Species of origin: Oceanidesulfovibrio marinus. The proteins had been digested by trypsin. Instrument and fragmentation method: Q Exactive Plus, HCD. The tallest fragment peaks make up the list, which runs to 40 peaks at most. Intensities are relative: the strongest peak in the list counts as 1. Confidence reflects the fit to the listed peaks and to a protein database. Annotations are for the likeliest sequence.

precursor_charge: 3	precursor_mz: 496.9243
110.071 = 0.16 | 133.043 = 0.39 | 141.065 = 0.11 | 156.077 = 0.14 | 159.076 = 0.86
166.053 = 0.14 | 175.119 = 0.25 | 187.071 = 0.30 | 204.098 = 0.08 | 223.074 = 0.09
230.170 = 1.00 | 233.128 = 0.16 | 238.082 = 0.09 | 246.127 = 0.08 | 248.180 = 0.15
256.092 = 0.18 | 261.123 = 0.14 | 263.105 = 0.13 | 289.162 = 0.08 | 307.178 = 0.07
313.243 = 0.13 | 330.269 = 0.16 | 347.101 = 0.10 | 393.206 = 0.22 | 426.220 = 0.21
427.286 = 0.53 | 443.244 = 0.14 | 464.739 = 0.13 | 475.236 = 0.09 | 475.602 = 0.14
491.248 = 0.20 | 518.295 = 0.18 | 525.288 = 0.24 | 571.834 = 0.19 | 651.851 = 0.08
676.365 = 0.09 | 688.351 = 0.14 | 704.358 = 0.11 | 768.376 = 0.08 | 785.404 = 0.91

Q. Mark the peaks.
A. y1 at 175.119 | y2 at 289.162 | y3 at 426.220 | y4 at 525.288 | y5 at 688.351 | y6 at 785.404 | y6^2+ at 393.206 | y7^2+ at 571.834 | y8^2+ at 651.851 | b2 at 187.071 | b3 at 347.101 | b4 at 704.358 | y6-NH3 at 768.376 | a2 at 159.076 | a4 at 676.365 | precursor-NH3^3+ at 491.248 | int(PY-CO) at 233.128 | int(PY) at 261.123 | int(C(cam)K(tmt)) at 518.295 | immonium H at 110.071 | immonium C(cam) at 133.043 | whole tag at 230.170

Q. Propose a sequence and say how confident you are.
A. DAC(cam)K(tmt)PYVHNR
Reliability: 99%

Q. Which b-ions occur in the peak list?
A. b2, b3 and b4.

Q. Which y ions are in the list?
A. y1, y2, y3, y4, y5, y6, y7 and y8.

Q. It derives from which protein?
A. ABC transporter substrate-binding protein (E8L03_15610, A0ABX6NI63), residues 108 to 117; number of other genes with the same peptide: 1.

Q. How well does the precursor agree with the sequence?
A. The calculated m/z comes out at 496.9242, for an error of +0.3 ppm.